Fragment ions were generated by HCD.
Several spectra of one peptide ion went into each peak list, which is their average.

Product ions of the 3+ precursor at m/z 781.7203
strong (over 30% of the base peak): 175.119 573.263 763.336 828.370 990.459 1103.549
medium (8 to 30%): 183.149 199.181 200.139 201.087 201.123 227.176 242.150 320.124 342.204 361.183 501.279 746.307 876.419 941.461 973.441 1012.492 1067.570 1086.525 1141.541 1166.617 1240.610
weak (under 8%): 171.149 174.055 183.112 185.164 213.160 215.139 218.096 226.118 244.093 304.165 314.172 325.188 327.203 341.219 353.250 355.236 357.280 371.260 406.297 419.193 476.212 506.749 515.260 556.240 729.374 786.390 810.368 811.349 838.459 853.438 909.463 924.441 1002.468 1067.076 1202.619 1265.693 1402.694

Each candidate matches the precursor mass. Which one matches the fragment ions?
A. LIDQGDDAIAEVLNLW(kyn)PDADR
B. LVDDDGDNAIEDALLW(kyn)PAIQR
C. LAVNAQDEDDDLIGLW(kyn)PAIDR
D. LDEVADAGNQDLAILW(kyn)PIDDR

A, sequence LIDQGDDAIAEVLNLW(kyn)PDADR. The counts of b and y ions that match are 17 for A, 2 for B, 2 for C and 1 for D.

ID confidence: 99%
Fragment assignments: {"175.119": "y1", "361.183": "y3", "476.212": "y4", "573.263": "y5", "763.336": "y6", "876.419": "y7", "990.459": "y8", "1103.549": "y9", "1202.619": "y10", "1402.694": "y12", "227.176": "b2", "342.204": "b3", "828.370": "b8", "941.461": "b9", "1012.492": "b10", "1141.541": "b11", "1240.610": "b12", "556.240": "y5-17", "746.307": "y6-17", "973.441": "y8-17", "1086.525": "y9-17", "810.368": "b8-18", "811.349": "b8-17", "924.441": "b9-17", "199.181": "a2", "185.164": "int VL-28", "201.087": "int AE", "213.160": "int VL", "244.093": "int DQ", "304.165": "int LW(kyn)", "314.172": "int IAE", "327.203": "int VLN", "341.219": "int LNL", "515.260": "int NLW(kyn)P"}